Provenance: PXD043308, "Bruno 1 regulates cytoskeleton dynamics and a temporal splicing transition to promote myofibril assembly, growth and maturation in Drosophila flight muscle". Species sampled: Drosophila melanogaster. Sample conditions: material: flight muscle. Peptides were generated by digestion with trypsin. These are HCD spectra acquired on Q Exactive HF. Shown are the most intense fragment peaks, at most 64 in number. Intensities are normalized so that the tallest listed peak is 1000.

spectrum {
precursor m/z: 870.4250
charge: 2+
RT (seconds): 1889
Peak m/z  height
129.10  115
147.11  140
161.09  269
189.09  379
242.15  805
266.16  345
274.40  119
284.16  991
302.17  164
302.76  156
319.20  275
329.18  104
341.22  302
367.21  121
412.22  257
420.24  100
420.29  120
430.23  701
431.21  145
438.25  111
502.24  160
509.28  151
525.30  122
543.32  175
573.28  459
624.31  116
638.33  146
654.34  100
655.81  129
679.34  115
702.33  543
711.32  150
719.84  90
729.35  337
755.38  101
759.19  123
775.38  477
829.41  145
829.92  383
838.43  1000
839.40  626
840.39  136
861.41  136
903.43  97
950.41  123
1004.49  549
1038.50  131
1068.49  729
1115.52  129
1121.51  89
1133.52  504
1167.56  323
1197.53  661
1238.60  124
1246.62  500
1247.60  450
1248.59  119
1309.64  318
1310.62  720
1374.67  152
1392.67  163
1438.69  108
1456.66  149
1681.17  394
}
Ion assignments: 147.11 y1 +K, 431.21 y3 +M(ox)H, 502.24 y4 +A, 573.28 y5 +A, 702.33 y6 +E, 839.40 y7 +H, 1068.49 y9 +TQ, 1197.53 y10 +E, 1310.62 y11 +L, 655.81 y11++, 1438.69 y12 +Q, 719.84 y12++, 189.09 b2 +TS, 302.17 b3 +I, 430.23 b4 +Q, 543.32 b5 +L, 1167.56 b10, 1238.60 b11 +A, 1309.64 b12 +A, 1456.66 b13 +M(ox), 129.10 y1-H2O, 266.16 y2-H2O, 438.25 y4-CH4SO, 509.28 y5-CH4SO, 638.33 y6-CH4SO, 775.38 y7-CH4SO, 950.41 y8-NH3, 1004.49 y9-CH4SO, 1246.62 y11-CH4SO, 711.32 y12-NH3++, 284.16 b3-H2O, 412.22 b4-H2O, 525.30 b5-H2O, 654.34 b6-H2O, 1392.67 b13-CH4SO, 161.09 a2, 838.43 precursor-CH4SO++, 861.41 precursor-H2O++, 242.15 int IQ, 329.18 int SIQ
Proposed sequence: TSIQLETQHEAAM(ox)HK, probability 0.99
Precursor error: +2.7 ppm
Bond coverage: 12 of 14
From protein: Titin (sls, Q9I7U4)
Species: Drosophila melanogaster
Neutral mass: 1738.835 Da